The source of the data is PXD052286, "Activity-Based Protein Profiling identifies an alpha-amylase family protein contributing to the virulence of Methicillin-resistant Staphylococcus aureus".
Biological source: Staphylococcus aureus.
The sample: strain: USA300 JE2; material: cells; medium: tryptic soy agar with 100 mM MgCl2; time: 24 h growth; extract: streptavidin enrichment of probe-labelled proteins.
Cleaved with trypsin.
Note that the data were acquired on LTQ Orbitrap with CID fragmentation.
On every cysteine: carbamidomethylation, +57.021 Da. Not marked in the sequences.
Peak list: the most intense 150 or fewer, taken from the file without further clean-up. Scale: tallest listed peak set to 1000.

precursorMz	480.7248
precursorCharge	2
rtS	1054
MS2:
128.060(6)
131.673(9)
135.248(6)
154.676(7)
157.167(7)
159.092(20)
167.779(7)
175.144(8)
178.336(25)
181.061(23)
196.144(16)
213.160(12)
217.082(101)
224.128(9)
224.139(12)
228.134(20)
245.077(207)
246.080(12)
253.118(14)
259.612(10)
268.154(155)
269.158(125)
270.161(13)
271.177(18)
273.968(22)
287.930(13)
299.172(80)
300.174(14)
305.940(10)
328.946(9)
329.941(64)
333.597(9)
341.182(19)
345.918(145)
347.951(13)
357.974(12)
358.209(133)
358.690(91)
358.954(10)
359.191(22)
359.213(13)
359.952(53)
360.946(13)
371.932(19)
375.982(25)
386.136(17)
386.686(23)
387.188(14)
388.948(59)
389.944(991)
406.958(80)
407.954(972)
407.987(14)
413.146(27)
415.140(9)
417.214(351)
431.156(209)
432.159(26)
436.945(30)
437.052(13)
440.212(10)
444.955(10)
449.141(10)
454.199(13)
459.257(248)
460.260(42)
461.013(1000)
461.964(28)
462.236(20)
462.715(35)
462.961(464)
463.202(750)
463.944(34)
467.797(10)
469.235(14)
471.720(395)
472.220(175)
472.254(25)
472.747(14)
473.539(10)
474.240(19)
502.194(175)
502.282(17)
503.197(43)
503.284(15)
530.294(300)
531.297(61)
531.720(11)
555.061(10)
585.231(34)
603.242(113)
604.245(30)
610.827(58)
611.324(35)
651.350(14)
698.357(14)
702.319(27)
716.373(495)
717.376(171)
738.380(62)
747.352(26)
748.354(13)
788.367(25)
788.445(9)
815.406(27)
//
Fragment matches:
mz,ion
358.209,y3
459.257,y4
530.294,y5
716.373,y6
358.690,y6 2+
245.077,b2
431.156,b3
502.194,b4
603.242,b5
341.182,y3-NH3
698.357,y6-H2O
413.146,b3-H2O
585.231,b5-H2O
217.082,a2
471.720,p-H2O 2+
159.092,imm. W
246.080,b2 iso1
359.191,y6 2+ iso1
432.159,b3 iso1
460.260,y4 iso1
472.220,p-H2O 2+ iso1
503.197,b4 iso1
531.297,y5 iso1
604.245,b5 iso1
717.376,y6 iso1
Possible peptides: {"DEWATPNK": 0.99}
Calculated monoisotopic mass: 959.4349 Da
Error: +0.2 ppm
Intensity explained: 33%
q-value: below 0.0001
Protein match: D-alanyl carrier protein (dltC, P0C426)
Organism: Staphylococcus aureus